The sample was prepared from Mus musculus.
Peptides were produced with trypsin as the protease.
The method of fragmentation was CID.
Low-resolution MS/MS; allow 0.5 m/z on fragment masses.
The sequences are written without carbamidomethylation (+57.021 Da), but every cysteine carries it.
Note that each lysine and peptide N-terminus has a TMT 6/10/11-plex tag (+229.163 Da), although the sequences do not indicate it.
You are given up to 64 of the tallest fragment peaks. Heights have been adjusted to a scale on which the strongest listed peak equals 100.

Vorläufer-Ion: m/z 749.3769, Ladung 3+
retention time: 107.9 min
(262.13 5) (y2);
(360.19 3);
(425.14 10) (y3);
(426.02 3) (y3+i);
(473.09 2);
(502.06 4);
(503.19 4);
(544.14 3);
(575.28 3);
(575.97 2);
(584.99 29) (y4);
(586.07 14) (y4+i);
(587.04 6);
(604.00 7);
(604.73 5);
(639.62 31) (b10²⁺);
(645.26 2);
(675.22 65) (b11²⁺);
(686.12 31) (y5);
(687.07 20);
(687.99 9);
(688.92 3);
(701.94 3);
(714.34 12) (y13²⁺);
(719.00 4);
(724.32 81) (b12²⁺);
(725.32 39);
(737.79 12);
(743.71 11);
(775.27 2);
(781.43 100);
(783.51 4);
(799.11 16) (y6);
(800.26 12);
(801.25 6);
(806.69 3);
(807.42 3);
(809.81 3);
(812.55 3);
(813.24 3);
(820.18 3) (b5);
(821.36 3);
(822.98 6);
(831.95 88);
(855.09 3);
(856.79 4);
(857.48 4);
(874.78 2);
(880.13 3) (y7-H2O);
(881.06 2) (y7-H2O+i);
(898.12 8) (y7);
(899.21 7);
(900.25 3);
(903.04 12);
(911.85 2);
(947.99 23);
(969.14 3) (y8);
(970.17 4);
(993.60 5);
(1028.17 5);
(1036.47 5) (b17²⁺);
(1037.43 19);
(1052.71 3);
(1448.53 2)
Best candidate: CLPGYSLEGAAVLTCYSR (0.99)
Chemical formula: C95[13C]4H157N24[15N]O30S2 | Precursor mass error: +0.6 ppm | Explained intensity: 40% | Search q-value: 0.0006 | Protein match: Seizure 6-like protein 2 (Sez6l2, Q4V9Z5) | Neutral mass: 2245.109 Da | Residues whose order the peaks leave open: C1-Y5, S6-A10